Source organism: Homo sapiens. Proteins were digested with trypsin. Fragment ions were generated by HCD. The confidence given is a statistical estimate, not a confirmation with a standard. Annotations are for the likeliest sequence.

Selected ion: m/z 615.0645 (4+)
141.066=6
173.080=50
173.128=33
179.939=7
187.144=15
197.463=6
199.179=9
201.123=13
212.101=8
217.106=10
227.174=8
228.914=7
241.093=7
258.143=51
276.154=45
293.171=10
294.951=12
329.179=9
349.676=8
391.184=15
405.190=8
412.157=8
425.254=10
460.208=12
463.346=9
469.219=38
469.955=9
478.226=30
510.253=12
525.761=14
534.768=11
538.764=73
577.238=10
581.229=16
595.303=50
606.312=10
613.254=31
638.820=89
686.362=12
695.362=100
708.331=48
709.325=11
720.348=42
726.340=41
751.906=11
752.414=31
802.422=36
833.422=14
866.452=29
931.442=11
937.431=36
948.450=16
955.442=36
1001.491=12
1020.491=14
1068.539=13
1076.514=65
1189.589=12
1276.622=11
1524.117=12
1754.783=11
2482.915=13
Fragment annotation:
- 173.128: internal LS-CO
- 199.179: internal LL-CO
- 201.123: internal LS
- 227.174: internal LL
- 258.143: y2-H2O
- 276.154: y2
- 329.179: internal SLGA
- 391.184: y3
- 469.219: b9-H2O 2+
- 478.226: b9 2+
- 510.253: y9 2+
- 525.761: b10-H2O 2+
- 534.768: b10 2+
- 538.764: y10 2+
- 595.303: y11 2+
- 606.312: y5
- 613.254: b6
- 638.820: y12 2+
- 686.362: y13-H2O 2+
- 695.362: y13 2+
- 708.331: b7-H2O
- 720.348: y6
- 726.340: b7
- 751.906: y14 2+
- 802.422: y15 2+
- 833.422: y7
- 866.452: y16 2+
- 931.442: y8-NH3
- 937.431: b9-H2O
- 948.450: y8
- 955.442: b9
- 1001.491: y9-H2O
- 1068.539: b10
- 1076.514: y10
- 1189.589: y11
- 1276.622: y12
Sequence: EGHTSTIQTLLSLGADINSKDEK
Match probability: 99%
Intensity explained: 77% | Cleavages seen: 15 of 22 | Taxon: Homo sapiens | Stretches of unproven order: E1-T6, S19-K20, E22-K23